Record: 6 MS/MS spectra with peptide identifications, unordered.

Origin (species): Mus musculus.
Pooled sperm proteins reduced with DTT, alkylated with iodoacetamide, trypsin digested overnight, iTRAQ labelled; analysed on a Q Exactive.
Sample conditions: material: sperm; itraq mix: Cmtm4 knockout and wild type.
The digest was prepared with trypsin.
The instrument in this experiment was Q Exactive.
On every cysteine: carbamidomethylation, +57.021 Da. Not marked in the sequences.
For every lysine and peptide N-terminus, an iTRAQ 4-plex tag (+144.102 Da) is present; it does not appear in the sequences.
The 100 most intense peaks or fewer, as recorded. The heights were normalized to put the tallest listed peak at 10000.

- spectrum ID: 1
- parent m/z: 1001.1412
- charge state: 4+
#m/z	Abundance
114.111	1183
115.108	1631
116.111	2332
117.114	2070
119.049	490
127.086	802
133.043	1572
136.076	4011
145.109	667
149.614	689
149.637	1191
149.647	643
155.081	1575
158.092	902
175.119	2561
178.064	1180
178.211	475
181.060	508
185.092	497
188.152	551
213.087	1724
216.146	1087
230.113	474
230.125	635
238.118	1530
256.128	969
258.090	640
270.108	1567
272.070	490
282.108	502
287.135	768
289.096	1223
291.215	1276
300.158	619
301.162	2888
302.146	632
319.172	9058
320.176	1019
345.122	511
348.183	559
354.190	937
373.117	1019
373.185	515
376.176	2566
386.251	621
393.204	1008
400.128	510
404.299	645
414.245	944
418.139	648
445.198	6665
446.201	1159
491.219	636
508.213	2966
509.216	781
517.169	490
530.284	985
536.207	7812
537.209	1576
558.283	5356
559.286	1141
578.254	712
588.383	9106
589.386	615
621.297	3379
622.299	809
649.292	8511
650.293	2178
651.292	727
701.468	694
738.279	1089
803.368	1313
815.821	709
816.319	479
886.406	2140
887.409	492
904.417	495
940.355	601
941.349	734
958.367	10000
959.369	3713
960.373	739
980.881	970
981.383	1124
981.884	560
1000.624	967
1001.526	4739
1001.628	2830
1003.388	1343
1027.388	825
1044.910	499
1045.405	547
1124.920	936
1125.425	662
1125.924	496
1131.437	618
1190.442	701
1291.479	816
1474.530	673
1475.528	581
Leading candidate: ACCLPGTYGPDCQECQGGSERPCSGN(+0.98)GYCSGDGSR (confident)
Error: +0.0 ppm
Ions assigned: 114.111 reporter, 115.108 reporter, 116.111 reporter, 117.114 reporter, 127.086 internal PG-CO, 133.043 imm(C(cam)), 136.076 imm(Y), 145.109 tag ion, 155.081 internal PG, 158.092 y1-NH3, 175.119 y1, 185.092 internal PD-CO, 188.152 a1, 213.087 internal PD, 216.146 b1, 238.118 internal PGT-H2O, 256.128 internal PGT, 258.090 internal PC, 270.108 internal GPD, 289.096 internal CQ, 301.162 y3-H2O, 302.146 y3-NH3, 319.172 y3, 320.176 y3+i, 345.122 internal PCS, 348.183 a2, 373.117 internal PDC, 373.185 internal SER, 376.176 b2, 400.128 internal CQE-H2O, 418.139 internal CQE, 491.219 y5, 508.213 a3, 509.216 a3+i, 517.169 internal PCSGN(+0.98), 536.207 b3, 537.209 b3+i, 578.254 y6, 621.297 a4, 622.299 a4+i, 649.292 b4, 650.293 b4+i, 651.292 b4+2i, 738.279 y7, 803.368 b6, 815.821 y15²⁺, 816.319 y15²⁺+i, 886.406 b7-H2O, 887.409 b7-H2O+i, 904.417 b7, 940.355 y9-H2O, 941.349 y9-NH3, 958.367 y9, 959.369 y9+i, 960.373 y9+2i, 980.881 y19²⁺, 981.383 y19²⁺+i, 981.884 y19²⁺+2i, 1044.910 y20²⁺, 1045.405 y20²⁺+i, 1124.920 y21²⁺, 1125.425 y21²⁺+i, 1125.924 y21²⁺+2i, 1474.530 y14, 1475.528 y14+i

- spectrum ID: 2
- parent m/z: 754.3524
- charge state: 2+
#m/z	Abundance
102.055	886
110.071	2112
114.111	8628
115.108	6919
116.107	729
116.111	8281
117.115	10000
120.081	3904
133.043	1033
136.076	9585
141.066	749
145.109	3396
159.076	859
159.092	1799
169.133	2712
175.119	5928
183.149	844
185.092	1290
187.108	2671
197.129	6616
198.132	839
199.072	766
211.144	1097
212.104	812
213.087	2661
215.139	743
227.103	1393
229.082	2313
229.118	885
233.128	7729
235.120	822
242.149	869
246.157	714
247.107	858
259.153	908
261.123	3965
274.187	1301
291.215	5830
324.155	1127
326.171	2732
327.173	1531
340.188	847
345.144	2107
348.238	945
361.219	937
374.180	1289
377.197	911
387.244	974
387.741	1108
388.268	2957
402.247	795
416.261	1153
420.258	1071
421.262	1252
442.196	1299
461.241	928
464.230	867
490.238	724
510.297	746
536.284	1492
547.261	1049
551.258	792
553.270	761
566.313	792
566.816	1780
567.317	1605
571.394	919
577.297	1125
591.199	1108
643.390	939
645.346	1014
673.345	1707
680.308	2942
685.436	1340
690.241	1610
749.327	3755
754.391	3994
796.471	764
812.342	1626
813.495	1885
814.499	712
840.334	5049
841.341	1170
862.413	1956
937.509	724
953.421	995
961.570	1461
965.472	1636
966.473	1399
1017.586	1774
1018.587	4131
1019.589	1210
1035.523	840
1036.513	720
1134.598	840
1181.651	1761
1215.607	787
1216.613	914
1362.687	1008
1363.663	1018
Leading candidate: TMSSECLLPYY (probable)
Error: +3.1 ppm; Cleavage: one end was not made by the enzyme
Ions assigned: 102.055 imm(E), 114.111 reporter, 115.108 reporter, 116.107 reporter, 116.111 reporter, 117.115 reporter, 133.043 imm(C(cam)), 136.076 imm(Y), 145.109 tag ion, 246.157 b1, 345.144 y2, 377.197 b2, 442.196 y3, 464.230 b3, 551.258 b4, 680.308 b5, 812.342 a6, 840.334 b6, 841.341 b6+i, 953.421 b7

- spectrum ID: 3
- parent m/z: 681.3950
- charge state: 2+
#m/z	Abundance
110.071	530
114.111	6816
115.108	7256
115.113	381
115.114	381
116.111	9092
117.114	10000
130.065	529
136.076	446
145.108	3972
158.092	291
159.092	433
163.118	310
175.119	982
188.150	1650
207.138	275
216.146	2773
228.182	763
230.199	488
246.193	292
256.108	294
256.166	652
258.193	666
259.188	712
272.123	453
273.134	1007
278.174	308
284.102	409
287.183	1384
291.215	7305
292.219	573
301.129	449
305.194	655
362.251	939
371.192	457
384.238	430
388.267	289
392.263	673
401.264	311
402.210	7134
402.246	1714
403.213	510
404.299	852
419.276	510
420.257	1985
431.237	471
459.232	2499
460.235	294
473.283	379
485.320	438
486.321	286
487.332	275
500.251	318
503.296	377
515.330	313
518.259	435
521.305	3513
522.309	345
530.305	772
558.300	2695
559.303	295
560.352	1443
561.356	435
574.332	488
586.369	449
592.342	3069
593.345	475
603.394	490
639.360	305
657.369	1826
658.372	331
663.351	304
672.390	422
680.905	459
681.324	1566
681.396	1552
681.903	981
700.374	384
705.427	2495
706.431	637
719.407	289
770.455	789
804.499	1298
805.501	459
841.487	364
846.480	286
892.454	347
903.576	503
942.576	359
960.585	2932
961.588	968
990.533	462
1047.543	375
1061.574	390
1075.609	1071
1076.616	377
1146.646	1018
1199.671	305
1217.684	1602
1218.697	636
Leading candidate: AAN(+0.98)GVVLATEK (confident)
Error: -3.8 ppm
Ions assigned: 114.111 reporter, 115.108 reporter, 115.113 reporter, 115.114 reporter, 116.111 reporter, 117.114 reporter, 145.108 tag ion, 188.150 a1, 216.146 b1, 256.166 internal GVV, 259.188 a2, 272.123 internal N(+0.98)GV, 287.183 b2, 291.215 y1, 292.219 y1+i, 371.192 internal N(+0.98)GVV, 402.210 b3, 402.246 y2-H2O, 403.213 b3+i, 420.257 y2, 431.237 a4, 459.232 b4, 460.235 b4+i, 503.296 y3-H2O, 521.305 y3, 522.309 y3+i, 530.305 a5, 558.300 b5, 559.303 b5+i, 574.332 y4-H2O, 592.342 y4, 593.345 y4+i, 639.360 b6-H2O, 657.369 b6, 658.372 b6+i, 672.390 parent-H2O²⁺, 681.396 parent²⁺, 681.903 parent²⁺+i, 705.427 y5, 706.431 y5+i, 770.455 b7, 804.499 y6, 805.501 y6+i, 841.487 b8, 942.576 y8-H2O, 960.585 y8, 961.588 y8+i, 1075.609 y9, 1076.616 y9+i, 1146.646 y10

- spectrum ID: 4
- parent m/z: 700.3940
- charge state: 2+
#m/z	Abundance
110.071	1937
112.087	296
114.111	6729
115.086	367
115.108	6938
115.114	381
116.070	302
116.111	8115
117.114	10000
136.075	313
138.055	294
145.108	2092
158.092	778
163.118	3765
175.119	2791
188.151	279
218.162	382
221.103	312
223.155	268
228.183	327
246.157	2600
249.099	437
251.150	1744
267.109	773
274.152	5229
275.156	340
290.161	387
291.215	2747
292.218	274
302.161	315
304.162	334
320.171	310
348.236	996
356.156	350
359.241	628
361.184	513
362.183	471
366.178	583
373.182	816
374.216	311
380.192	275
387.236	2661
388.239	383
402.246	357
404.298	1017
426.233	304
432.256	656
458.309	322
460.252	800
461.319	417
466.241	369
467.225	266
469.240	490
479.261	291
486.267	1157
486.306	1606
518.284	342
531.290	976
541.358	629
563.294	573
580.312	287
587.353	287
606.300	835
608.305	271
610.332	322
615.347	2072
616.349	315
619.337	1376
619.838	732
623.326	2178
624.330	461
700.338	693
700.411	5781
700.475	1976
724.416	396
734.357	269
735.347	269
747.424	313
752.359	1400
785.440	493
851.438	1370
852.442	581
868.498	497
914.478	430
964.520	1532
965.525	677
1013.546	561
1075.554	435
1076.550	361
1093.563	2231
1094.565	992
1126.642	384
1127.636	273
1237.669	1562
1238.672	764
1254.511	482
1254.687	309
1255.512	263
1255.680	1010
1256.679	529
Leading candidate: ESVAPTEHLK via the M+1 peak (confident)
Ions assigned: 110.071 imm(H), 114.111 reporter, 115.108 reporter, 115.114 reporter, 116.111 reporter, 117.114 reporter, 145.108 tag ion, 246.157 a1, 274.152 b1, 275.156 b1+i, 291.215 y1, 292.218 y1+i, 361.184 b2, 362.183 internal EHL-H2O, 380.192 internal EHL, 404.298 y2, 432.256 a3, 460.252 b3, 531.290 b4, 541.358 y3, 610.332 b5-H2O, 868.498 y6

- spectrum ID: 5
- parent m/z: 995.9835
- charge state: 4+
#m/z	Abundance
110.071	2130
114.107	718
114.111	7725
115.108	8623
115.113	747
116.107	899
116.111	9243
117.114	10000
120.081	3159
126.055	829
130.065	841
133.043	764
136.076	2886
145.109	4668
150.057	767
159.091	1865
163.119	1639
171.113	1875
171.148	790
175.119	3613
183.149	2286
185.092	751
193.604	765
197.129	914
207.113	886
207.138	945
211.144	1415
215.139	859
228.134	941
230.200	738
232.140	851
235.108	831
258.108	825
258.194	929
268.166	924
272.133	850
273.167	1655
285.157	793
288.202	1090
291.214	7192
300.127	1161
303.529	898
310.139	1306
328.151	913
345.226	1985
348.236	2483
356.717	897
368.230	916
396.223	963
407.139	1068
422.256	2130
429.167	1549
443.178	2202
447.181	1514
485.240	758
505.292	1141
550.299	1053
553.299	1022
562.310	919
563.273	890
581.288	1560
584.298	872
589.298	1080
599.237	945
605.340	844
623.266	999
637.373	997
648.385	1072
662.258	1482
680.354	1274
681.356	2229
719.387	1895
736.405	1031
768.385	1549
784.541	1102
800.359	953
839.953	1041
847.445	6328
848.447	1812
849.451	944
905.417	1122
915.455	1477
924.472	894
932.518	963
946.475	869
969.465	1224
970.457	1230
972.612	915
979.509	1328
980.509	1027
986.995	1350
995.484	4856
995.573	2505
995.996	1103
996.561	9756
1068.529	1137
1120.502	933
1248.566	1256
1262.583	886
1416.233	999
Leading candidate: SLPYNQPGTCYTLVALPTEDPTAVACTFSCVMK via the M+1 peak (probable)
Ions assigned: 114.107 reporter, 114.111 reporter, 115.108 reporter, 115.113 reporter, 116.107 reporter, 116.111 reporter, 117.114 reporter, 120.081 imm(F), 133.043 imm(C(cam)), 136.076 imm(Y), 145.109 tag ion, 232.140 b1, 291.214 y1, 310.139 internal PTE-H2O, 328.151 internal PTE, 345.226 b2, 422.256 y2, 443.178 internal PTED, 605.340 b4, 681.356 y4, 719.387 b5, 768.385 y5, 847.445 b6, 848.447 b6+i, 849.451 b6+2i, 915.455 y6, 1262.583 b10

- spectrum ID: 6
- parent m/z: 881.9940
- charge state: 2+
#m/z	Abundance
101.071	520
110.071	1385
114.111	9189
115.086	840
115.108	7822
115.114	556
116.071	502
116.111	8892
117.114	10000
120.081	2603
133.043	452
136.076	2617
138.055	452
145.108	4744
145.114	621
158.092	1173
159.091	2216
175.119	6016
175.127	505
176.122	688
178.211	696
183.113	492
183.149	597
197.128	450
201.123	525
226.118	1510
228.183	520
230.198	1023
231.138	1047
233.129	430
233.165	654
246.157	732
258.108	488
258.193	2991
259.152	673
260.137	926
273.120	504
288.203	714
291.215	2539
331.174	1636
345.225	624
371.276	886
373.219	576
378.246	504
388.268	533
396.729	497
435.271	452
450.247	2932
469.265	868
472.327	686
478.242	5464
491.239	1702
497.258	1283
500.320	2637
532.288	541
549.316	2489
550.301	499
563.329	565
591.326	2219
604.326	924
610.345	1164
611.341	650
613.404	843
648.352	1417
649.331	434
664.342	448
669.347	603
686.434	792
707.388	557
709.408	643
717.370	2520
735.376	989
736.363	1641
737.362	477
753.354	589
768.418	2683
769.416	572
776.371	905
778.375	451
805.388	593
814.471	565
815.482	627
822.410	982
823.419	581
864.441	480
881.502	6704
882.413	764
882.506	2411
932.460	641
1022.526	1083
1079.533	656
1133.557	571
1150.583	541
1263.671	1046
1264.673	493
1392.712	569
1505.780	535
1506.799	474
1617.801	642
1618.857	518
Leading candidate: LLELQSIGTN(+0.98)NFLR (confident)
Error: -0.7 ppm
Ions assigned: 101.071 imm(Q), 114.111 reporter, 115.108 reporter, 115.114 reporter, 116.111 reporter, 117.114 reporter, 120.081 imm(F), 145.108 tag ion, 158.092 y1-NH3, 175.119 y1, 176.122 y1+i, 230.198 a1, 258.193 b1, 288.203 y2, 371.276 b2, 435.271 y3, 472.327 a3, 500.320 b3, 532.288 y4-NH3, 549.316 y4, 613.404 b4, 664.342 y5, 805.388 y7-NH3, 822.410 y7, 823.419 y7+i, 1022.526 y9, 1133.557 y10-NH3, 1150.583 y10, 1263.671 y11, 1264.673 y11+i, 1392.712 y12